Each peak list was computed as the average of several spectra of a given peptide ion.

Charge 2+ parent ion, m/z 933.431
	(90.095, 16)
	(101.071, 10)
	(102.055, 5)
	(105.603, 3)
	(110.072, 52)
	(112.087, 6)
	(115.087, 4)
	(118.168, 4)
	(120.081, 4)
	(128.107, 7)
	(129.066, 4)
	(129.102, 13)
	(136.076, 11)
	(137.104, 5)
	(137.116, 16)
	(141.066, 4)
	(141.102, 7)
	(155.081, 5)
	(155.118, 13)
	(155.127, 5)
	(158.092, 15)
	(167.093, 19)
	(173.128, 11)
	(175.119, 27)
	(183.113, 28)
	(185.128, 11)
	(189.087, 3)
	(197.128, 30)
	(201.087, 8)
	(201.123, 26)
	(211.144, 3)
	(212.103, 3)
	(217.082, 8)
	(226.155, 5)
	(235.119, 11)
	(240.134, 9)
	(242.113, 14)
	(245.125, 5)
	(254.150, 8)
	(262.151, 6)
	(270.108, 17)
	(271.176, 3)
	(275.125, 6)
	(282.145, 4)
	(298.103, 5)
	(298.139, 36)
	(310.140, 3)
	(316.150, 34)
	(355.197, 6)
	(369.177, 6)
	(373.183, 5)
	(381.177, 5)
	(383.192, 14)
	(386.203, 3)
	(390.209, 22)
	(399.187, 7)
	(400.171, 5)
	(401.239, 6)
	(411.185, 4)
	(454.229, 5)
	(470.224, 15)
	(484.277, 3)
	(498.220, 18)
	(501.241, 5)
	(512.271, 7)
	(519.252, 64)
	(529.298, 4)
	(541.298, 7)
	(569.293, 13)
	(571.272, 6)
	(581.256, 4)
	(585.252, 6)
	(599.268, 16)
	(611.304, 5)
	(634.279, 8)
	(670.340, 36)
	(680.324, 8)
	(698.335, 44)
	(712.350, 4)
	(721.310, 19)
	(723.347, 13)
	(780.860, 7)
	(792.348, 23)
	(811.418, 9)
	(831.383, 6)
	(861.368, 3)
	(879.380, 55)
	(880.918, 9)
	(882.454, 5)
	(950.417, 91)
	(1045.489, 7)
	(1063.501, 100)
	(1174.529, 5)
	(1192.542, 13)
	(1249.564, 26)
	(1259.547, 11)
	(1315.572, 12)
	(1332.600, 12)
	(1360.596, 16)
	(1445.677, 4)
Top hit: VTDIM[Carbamidomethyl]GEIASASDEQSR (prob. 99%)
Modified residues: carbamidomethylation on M5 | Elemental formula: C74H124N22O32S | Bonds covered: 14 of 16 | Residues whose order the peaks leave open: V1-T2, I4-M5
Peak identities: [(175.119, "y(1) +R"), (262.151, "y(2) +S"), (390.209, "y(3) +Q"), (519.252, "y(4) +E"), (634.279, "y(5) +D"), (721.310, "y(6) +S"), (792.348, "y(7) +A"), (879.380, "y(8) +S"), (950.417, "y(9) +A"), (1063.501, "y(10) +I"), (1192.542, "y(11) +E"), (1249.564, "y(12) +G"), (201.123, "b(2) +VT"), (316.150, "b(3) +D"), (158.092, "y(1)-NH3"), (245.125, "y(2)-NH3"), (373.183, "y(3)-NH3"), (501.241, "y(4)-H2O"), (861.368, "y(8)-H2O"), (1045.489, "y(10)-H2O"), (1174.529, "y(11)-H2O"), (183.113, "b(2)-H2O"), (298.139, "b(3)-H2O"), (173.128, "a(2)"), (185.128, "internal-IA"), (189.087, "internal-TD-CO"), (217.082, "internal-TD"), (101.071, "imm(Q)"), (102.055, "imm(E)"), (112.087, "imm(R-NH3)")]

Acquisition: Species sampled: Escherichia coli. Peptide fragmentation: HCD.